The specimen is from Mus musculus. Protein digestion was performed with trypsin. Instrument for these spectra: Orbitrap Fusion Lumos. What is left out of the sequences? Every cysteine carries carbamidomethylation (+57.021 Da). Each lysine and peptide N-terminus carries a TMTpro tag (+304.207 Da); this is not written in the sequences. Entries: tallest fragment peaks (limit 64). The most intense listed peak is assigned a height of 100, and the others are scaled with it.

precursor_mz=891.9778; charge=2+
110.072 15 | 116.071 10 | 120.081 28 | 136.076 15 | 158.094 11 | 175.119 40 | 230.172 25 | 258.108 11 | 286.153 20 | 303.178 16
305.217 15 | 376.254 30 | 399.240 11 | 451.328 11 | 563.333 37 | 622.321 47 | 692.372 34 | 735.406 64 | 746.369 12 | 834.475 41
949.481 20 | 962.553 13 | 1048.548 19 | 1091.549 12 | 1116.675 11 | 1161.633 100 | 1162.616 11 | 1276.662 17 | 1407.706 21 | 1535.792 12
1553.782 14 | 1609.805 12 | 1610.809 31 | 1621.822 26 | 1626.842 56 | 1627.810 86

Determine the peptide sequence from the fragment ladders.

The precursor at m/z 891.9778, charge 2+, has a neutral mass of 1781.941 Da.

From a start of water plus a proton (19.018), the y ions read from the C-terminal end:
y1 175.119: +156.101 = R
y2 303.178: +128.059 = Q
y4 563.333: +260.155 = a gap that may be F + L/I (this step gives no order)
y5 692.372: +129.039 = E
y7 949.481: +257.109 = a gap that may be A + W, or E + Q (this step gives no order)
y8 1048.548: +99.067 = V
y9 1161.633: +113.085 = L/I
y10 1276.662: +115.029 = D
y11 1407.706: +131.044 = M
Between the last y ion and the whole peptide (MH+): 375.24 = A with the terminal +304.21

Reading the b ions from the N-terminus, with a proton (1.007) as the start:
b1 376.254: +375.247 = A with the terminal +304.21
b3 622.321: +246.067 = a gap that may be D + M (this step gives no order)
b4 735.406: +113.085 = L/I
b5 834.475: +99.069 = V

From these steps alone: AMDLV[257.109]E[260.155]QR. Mass does not tell L from I, so L stands for either.

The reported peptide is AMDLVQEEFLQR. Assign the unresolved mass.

QE weighs 257.101, for the gap of 257.109.
FL weighs 260.152, for the gap of 260.155.
Total: 1781.931 Da calculated, 1781.941 Da from the precursor.

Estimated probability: 0.99
What each peak is: 175.119 y1, 303.178 y2, 563.333 y4, 692.372 y5, 949.481 y7, 1048.548 y8, 1161.633 y9, 1276.662 y10, 1407.706 y11, 376.254 b1, 622.321 b3, 735.406 b4, 834.475 b5, 158.094 y1-NH3, 286.153 y2-NH3, 399.240 y3-NH3, 258.108 internal QE, 120.081 immonium F, 305.217 tag ion